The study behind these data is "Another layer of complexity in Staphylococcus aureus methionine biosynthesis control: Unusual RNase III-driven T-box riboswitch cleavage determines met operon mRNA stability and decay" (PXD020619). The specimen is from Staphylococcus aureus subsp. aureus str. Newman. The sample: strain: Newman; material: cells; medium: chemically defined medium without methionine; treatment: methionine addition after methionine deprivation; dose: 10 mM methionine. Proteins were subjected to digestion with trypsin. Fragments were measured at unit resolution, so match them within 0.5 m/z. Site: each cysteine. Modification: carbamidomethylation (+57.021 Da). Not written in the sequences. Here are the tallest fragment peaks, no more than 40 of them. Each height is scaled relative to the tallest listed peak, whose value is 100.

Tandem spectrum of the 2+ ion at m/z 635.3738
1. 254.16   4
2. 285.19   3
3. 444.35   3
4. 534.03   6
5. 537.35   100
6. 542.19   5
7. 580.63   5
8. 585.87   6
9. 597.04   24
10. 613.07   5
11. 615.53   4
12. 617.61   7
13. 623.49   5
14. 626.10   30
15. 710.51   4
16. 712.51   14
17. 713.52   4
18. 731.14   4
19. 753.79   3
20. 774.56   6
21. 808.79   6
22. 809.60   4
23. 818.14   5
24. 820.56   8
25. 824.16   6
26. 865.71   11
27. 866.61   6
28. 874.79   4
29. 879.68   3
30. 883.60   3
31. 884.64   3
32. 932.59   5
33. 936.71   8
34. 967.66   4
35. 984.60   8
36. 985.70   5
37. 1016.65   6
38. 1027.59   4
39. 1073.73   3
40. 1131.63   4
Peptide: VPHGAGGIVLDVK[+8.0142] (confidence 99%)
PTMs: a heavy SILAC label on K13
Formula: C51[13C]6H96N14[15N]2O16
Theoretical neutral mass: 1268.7332 Da
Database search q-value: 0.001
Protein: DNA-directed RNA polymerase subunit beta (rpoB, A6QEJ4)
Species: Staphylococcus aureus
Neutral mass: 1268.733 Da
Residues the ladder does not order: V1-P2, G6-D11, V12-K13
Annotation:
1. 254.16   4 "y2"
2. 285.19   3 "none"
3. 444.35   3 "b5-18"
4. 534.03   6 "none"
5. 537.35   100 "y11^2"
6. 542.19   5 "none"
7. 580.63   5 "none"
8. 585.87   6 "none"
9. 597.04   24 "none"
10. 613.07   5 "none"
11. 615.53   4 "none"
12. 617.61   7 "none"
13. 623.49   5 "none"
14. 626.10   30 "prec-18^2"
15. 710.51   4 "none"
16. 712.51   14 "none"
17. 713.52   4 "none"
18. 731.14   4 "none"
19. 753.79   3 "none"
20. 774.56   6 "none"
21. 808.79   6 "y8"
22. 809.60   4 "none"
23. 818.14   5 "none"
24. 820.56   8 "none"
25. 824.16   6 "none"
26. 865.71   11 "none"
27. 866.61   6 "none"
28. 874.79   4 "none"
29. 879.68   3 "y9"
30. 883.60   3 "b10-18"
31. 884.64   3 "none"
32. 932.59   5 "none"
33. 936.71   8 "y10"
34. 967.66   4 "none"
35. 984.60   8 "none"
36. 985.70   5 "none"
37. 1016.65   6 "b11"
38. 1027.59   4 "none"
39. 1073.73   3 "y11"
40. 1131.63   4 "none"